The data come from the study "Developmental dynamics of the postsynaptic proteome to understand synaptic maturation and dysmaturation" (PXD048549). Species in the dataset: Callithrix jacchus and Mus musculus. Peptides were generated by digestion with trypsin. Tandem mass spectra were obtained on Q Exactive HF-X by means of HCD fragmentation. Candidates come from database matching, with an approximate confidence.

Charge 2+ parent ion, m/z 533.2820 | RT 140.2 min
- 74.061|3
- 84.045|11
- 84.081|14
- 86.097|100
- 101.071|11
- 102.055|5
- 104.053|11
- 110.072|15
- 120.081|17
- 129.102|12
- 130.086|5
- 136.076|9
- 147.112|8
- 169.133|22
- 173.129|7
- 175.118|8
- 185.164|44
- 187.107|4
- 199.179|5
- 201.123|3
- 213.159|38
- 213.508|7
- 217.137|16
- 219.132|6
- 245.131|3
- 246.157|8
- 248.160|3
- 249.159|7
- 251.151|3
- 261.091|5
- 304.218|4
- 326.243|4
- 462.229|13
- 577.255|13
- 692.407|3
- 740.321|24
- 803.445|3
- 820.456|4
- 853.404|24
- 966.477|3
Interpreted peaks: imm L/I at 86.097 | a2 at 185.164 | b2 at 213.159 | y6 at 740.321 | y7 at 853.404 | y5 at 577.255 | y4 at 462.229 | imm E-H2O at 84.045 | imm Y at 136.076 | y2 at 246.157 | y1 at 175.118 | imm E at 102.055 | b3 at 326.243 | y8 at 966.477
Ranking:
1. VLIYDSEAR 0.99
PTMs: none
Molecular formula: C47H76N12O16
Calculated mass: 1064.5502 Da
From protein: Citron Rho-interacting kinase (CIT, F6XE30)
Position in protein: 1517-1525
Residues the ladder does not order: S6-E7